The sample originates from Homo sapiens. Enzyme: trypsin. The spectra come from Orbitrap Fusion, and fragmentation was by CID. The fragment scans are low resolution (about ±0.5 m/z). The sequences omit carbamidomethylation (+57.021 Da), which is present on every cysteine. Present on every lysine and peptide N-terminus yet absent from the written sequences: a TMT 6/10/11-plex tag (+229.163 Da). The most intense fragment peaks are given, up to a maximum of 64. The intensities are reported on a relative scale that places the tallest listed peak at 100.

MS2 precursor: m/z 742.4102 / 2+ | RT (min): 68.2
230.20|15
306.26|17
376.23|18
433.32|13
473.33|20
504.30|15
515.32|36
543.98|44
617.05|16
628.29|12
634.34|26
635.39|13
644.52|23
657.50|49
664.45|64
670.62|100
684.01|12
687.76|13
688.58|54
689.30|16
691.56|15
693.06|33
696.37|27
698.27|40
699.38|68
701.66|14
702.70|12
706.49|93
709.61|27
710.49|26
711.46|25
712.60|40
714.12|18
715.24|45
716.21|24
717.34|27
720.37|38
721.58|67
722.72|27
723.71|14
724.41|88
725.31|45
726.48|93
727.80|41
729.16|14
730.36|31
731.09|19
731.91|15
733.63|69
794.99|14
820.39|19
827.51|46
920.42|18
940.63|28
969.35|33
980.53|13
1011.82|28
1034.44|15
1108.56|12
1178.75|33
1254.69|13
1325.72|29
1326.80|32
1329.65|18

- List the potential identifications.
  GWALYCAGK (0.99)

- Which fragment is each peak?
  376.23: y1, 433.32: y2, 473.33: b2, 504.30: y3, 657.50: b4, 664.45: y4, 733.63: parent-H2O²⁺, 820.39: b5, 827.51: y5, 940.63: y6, 980.53: b6, 1011.82: y7, 1108.56: b8